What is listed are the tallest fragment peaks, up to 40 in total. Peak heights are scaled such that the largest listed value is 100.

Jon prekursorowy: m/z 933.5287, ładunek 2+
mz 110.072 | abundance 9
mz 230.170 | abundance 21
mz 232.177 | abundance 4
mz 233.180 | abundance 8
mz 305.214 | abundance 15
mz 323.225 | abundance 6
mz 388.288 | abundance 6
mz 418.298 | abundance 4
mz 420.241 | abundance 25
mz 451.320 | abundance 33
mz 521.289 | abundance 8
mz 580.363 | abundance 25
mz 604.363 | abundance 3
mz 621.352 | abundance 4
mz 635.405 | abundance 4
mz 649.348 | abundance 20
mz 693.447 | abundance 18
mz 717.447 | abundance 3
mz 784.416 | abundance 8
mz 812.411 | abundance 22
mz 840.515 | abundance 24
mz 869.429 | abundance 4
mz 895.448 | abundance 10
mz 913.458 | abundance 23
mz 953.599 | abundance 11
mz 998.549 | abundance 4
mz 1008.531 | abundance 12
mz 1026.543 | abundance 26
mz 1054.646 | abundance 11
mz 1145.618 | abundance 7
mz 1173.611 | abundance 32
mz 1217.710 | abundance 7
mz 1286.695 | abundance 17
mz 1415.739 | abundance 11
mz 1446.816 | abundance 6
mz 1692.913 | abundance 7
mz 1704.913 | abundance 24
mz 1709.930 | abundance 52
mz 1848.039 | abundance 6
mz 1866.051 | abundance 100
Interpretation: [TMTpro]-DTQYTLFIEK[TMTpro] (99%)
Chemical formula: C74[13C]14H138N14[15N]4O25
Precursor mass error: -0.2 ppm
Protein: LOW QUALITY PROTEIN: coiled-coil domain-containing protein 141 (CCDC141, A0A9F2N2T5)
Organism: Python bivittatus
Observed mass: 1865.043 Da
Order not fixed by the main ion series: none
Fragment matches:
- 305.214: tag ion
- 420.241: b1
- 451.320: y1
- 521.289: b2
- 580.363: y2
- 621.352: a3
- 649.348: b3
- 693.447: y3
- 784.416: a4
- 812.411: b4
- 840.515: y4
- 895.448: b5-H2O
- 913.458: b5
- 953.599: y5
- 998.549: a6
- 1008.531: b6-H2O
- 1026.543: b6
- 1054.646: y6
- 1145.618: a7
- 1173.611: b7
- 1217.710: y7
- 1286.695: b8
- 1415.739: b9
- 1446.816: y9
- 1866.051: prec

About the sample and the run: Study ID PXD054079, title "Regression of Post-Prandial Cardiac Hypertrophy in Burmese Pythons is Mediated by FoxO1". The sample is from Python bivittatus. Experimental condition: material: heart ventricle tissue; mixed: pooled feeding timepoints (TMT multiplex). Digestion protease: trypsin. Mass spectrometer: Q Exactive HF-X. Charge deconvolution was applied to those fragments whose charge was readable.